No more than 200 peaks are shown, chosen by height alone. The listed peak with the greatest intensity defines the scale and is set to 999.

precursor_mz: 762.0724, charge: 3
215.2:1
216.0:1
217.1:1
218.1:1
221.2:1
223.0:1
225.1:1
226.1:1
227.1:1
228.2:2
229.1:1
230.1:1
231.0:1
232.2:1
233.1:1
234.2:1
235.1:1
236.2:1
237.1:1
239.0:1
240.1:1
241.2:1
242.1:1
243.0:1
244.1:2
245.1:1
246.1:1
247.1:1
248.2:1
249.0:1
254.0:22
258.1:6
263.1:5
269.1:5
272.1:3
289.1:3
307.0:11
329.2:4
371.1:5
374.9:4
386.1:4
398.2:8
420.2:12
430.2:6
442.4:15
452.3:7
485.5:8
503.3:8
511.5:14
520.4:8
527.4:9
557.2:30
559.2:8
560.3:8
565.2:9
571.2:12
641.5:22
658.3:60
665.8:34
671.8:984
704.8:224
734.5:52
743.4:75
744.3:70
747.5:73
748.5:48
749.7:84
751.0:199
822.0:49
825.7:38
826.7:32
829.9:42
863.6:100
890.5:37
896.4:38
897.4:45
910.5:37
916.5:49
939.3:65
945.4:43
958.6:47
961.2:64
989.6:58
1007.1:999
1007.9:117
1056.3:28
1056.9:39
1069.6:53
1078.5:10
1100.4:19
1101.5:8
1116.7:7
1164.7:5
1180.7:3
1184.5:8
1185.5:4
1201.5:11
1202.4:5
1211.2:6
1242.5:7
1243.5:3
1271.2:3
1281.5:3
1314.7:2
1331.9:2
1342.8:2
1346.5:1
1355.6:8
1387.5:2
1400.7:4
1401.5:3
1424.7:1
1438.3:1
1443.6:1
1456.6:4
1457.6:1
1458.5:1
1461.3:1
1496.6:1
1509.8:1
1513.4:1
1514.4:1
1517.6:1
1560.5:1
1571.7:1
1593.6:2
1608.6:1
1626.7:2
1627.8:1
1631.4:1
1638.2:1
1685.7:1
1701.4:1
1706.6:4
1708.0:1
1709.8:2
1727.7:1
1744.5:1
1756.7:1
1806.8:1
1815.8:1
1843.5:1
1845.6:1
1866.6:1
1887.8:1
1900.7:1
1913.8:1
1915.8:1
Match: ATVPC(+57.02)LAEKLTSELITHIC(+57.02)K
Conf.: 0.99
Precursor error: -0.6 ppm
Share of listed intensity explained: 59%
Peak labels: 254.0: b3-H2O, 557.2: y4, 658.3: y5, 671.8: y17+++, 704.8: y18+++, 822.0: y14++, 958.6: y16++, 989.6: b18++, 1007.1: y17++, 1056.9: y18++, 1069.6: b19++

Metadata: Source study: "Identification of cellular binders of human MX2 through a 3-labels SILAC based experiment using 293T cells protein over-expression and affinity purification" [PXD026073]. Sampled organism(s): Homo sapiens. Conditions of this sample: strain: 293T; material: cell lysate; extract: streptavidin affinity purification. The protease used was trypsin. Instrument used: LTQ Orbitrap Velos. Expect fragment mass errors of up to 0.5 m/z.